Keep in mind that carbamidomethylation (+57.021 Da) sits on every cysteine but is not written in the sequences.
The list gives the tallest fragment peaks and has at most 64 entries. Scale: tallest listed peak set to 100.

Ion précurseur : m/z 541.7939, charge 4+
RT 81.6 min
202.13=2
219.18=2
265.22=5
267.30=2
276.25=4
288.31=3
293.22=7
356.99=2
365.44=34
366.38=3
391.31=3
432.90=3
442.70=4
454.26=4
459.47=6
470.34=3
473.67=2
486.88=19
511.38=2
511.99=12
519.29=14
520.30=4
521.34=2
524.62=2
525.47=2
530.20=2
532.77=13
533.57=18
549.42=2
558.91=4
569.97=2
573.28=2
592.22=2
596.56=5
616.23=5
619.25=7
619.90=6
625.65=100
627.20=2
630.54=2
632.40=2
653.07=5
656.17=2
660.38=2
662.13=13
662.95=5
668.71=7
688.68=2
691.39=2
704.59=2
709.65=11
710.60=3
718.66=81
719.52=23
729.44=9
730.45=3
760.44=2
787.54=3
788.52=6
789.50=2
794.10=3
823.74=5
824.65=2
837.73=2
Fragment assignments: y2 276.25, y3 391.31, y4 519.29, y5 632.40, y6 729.44, y6++ 365.44, b12++ 662.13, b13++ 718.66, b15++ 823.74, b13-H2O++ 709.65, b14+++ or b9++ 511.99, y4 13C 520.30, y6 13C 730.45
Assignment: ISFRPTLAHDPSIPLQDTR
Confidence: high, 90%
Not ruled out: nothing close
Chemical formula: C96H154N28O29
Calculated monoisotopic mass: 2163.1437 Da
Bonds covered: 6 of 18
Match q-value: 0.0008
Order not shown by the fragments: I1-S12, T18-R19

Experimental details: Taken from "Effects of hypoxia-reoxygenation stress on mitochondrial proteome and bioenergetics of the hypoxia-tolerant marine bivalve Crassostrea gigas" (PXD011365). The biological source of the sample is Magallana gigas. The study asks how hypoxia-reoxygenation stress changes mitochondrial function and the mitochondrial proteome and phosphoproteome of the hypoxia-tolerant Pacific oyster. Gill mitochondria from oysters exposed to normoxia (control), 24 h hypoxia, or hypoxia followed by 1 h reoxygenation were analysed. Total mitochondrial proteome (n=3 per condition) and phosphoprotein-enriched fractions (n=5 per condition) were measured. Sample details: material: gill mitochondria; extract: phosphoprotein-enriched mitochondrial proteins. Proteolysis: trypsin. The data were collected using CID fragmentation. Fragment masses are of low resolution, good to about 0.5 m/z.